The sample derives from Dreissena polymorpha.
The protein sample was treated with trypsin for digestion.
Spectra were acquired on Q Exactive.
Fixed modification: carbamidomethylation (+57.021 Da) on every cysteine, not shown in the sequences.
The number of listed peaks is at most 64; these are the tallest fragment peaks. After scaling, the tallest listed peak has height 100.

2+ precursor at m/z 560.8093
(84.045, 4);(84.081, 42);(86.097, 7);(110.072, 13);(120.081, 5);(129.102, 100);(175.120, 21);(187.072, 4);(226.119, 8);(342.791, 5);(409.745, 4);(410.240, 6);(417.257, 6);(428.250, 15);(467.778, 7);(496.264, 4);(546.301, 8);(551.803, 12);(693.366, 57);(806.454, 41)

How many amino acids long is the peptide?
Number of residues: 9.

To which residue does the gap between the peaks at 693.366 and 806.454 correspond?
The spacing of 113.088 matches leucine or isoleucine (L/I), whose residue mass is 113.084.

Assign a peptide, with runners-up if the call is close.
#1 ADKLFENKR, very strong

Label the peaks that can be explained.
175.120: y1
417.257: y3
546.301: y4
693.366: y5
806.454: y6
467.778: y7²⁺
187.072: b2
428.250: b4
410.240: b4-H2O
551.803: precursor-H2O²⁺
84.045: imm(E-H2O)
84.081: imm(K-NH3)
86.097: imm(L/I)
120.081: imm(F)